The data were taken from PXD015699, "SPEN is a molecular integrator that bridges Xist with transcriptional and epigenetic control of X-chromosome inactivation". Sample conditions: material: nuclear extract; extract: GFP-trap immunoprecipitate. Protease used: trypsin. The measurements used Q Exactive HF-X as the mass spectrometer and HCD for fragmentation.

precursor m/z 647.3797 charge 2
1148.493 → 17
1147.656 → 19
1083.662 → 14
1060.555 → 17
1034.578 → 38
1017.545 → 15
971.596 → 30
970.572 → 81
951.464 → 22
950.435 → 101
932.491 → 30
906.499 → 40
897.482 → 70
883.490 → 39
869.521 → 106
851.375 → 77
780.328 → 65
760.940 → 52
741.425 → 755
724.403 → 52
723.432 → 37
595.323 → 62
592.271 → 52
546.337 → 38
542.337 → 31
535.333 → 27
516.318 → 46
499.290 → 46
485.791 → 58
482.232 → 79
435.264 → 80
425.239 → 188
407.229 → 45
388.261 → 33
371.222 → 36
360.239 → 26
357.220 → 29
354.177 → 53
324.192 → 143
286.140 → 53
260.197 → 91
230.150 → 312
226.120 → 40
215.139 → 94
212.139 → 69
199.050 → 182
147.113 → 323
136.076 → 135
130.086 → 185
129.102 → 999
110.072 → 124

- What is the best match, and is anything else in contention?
  1. [Gln->pyro-Glu]-QVLTKPQQQIK | 99%

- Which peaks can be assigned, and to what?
  y1-H2O	129.102
y6	741.425
y1	147.113
int(TK)	230.150
b4	425.239
y1-NH3	130.086
b3	324.192
y7	869.521
int(LT)	215.139
y2	260.197
y8	970.572
y7^2+	435.264
int(TK-H2O)	212.139
int(PQQQI)	595.323
y8^2+	485.791
int(PQQ)	354.177
y6-NH3	724.403
y4-NH3	499.290
y4	516.318
b4-H2O	407.229
int(PQ)	226.120
b8	906.499
b9	1034.578
y6^2+	371.222
y3	388.261
y9^2+	542.337
b5-H2O	535.333
b10	1147.656
b9-NH3	1017.545
y9	1083.662

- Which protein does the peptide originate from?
  Zinc finger protein 532 (Znf532, Q6NXK2), residues 541 to 551; it is shared, with other genes numbering 1.